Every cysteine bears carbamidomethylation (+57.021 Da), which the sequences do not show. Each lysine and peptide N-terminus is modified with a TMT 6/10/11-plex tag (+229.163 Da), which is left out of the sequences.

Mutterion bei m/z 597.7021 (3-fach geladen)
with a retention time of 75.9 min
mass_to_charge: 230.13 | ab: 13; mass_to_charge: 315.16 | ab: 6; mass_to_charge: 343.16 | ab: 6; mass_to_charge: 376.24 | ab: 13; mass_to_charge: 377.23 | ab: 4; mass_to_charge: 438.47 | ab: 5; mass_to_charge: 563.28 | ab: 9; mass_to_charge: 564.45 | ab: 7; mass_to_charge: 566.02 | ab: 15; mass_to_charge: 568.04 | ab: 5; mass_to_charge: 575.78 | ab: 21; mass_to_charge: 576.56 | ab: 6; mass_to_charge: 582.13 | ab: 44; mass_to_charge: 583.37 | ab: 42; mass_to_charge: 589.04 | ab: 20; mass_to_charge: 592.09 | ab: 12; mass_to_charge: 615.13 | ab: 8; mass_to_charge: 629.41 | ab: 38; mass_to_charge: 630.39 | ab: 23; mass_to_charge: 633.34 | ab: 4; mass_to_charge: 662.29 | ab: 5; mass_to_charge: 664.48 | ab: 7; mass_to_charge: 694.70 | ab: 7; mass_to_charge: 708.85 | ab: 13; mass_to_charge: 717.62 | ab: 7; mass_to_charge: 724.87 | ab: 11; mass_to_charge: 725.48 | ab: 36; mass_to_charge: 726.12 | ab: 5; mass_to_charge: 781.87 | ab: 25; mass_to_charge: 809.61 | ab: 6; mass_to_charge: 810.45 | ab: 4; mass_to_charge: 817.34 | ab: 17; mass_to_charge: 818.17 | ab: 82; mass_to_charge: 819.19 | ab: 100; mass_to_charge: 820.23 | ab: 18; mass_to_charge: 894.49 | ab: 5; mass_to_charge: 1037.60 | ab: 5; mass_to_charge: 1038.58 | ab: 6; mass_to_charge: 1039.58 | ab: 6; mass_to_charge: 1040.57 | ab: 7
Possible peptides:
1. LGYTQTLRPGVK 0.99
Modified residues: only the fixed ones; Molecular formula: C76[13C]8H141N19[15N]2O21; Precursor mass error: +1.4 ppm; Share of listed intensity explained: 25%; Backbone bonds with an ion: 5 of 11; Source protein: Non-selective voltage-gated ion channel VDAC3 (VDAC3, Q9Y277); Residues: 245-256; Peptide ends: one end was not made by the enzyme; Order taken from the database: G2-Y3, Q5-R8, P9-V11
Peak labels: b1 = 343.16, y1 = 376.24, y1 13C = 377.23, b6-H2O²⁺ = 438.47, b3 = 563.28, b8²⁺ = 582.13, precursor-H2O³⁺ = 592.09, y9²⁺ = 615.13, y4 = 629.41, b4 = 664.48, b11²⁺ = 708.85, y11²⁺ = 724.87

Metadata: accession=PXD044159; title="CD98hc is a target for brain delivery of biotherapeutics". Species of origin: Homo sapiens. The enzyme used for digestion was trypsin. The spectra come from Orbitrap Fusion, and fragmentation was by CID. Expect fragment mass errors of up to 0.5 m/z.